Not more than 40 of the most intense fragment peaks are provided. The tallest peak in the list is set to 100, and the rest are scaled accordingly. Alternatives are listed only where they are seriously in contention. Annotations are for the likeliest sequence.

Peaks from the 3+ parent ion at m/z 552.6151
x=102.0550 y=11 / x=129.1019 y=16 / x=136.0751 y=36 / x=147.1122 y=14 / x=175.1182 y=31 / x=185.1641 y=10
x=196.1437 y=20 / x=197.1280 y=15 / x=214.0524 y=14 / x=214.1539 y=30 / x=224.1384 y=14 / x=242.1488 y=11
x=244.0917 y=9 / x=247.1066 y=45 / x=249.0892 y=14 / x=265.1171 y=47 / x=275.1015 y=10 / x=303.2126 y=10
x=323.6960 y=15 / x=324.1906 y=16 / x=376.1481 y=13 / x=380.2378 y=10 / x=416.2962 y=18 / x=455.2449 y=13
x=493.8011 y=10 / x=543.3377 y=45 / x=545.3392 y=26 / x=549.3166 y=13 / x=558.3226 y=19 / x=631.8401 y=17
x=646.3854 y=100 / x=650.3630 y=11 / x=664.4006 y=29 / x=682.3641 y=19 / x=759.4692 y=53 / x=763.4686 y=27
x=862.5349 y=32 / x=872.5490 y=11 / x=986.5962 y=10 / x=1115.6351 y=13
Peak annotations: a_1 = 102.06 | imm(Y) = 136.08 | y_1 = 175.12 | int(EN) = 244.09 | int(TM[Oxidation]) = 249.09 | a_2 = 265.12 | b_2-H2O = 275.10 | y_2 = 303.21 | y_5(2+) = 323.70 | b_3-H2O = 376.15 | y_6(2+) = 380.24 | y_3 = 416.30 | y_11(3+) = 455.24 | y_8(2+) = 493.80 | y_4 = 545.34 | y_9-H2O(2+) = 549.32 | y_9(2+) = 558.32 | y_10(2+) = 631.84 | y_5 = 646.39 | y_11-CH4SO(2+) = 650.36 | y_11(2+) = 682.36 | y_6 = 759.47 | y_7 = 872.55 | y_8 = 986.60 | y_9 = 1115.64
Peptide: EYTM[Oxidation]ENILTELKR
Estimated confidence: 0.99
Modifications: oxidation on M4
Molecular formula: C71H118N18O25S
Monoisotopic mass: 1654.8236 Da
Matched intensity: 62%
Backbone bonds with an ion: 11 of 12
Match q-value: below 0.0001
Source protein: UBC core domain-containing protein (AXG93_815s1350, A0A176W208)
Protein's organism: Marchantia polymorpha
Measured neutral mass: 1654.823 Da

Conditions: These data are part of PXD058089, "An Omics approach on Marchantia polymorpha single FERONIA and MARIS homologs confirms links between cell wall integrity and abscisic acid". organism=Marchantia polymorpha. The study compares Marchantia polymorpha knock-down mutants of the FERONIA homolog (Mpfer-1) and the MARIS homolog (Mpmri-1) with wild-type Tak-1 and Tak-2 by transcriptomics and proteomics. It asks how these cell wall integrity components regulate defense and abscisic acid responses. Experimental condition: run type: fraction series; material: thallus with rhizoids; pooled conditions: Tak-1, Tak-2, Mpfer-1, Mpmri-1; extract: strong cation exchange fractionation; fraction: SCX fraction 8. Cleaved with trypsin. Instrument: Q Exactive Plus (fragmentation by HCD).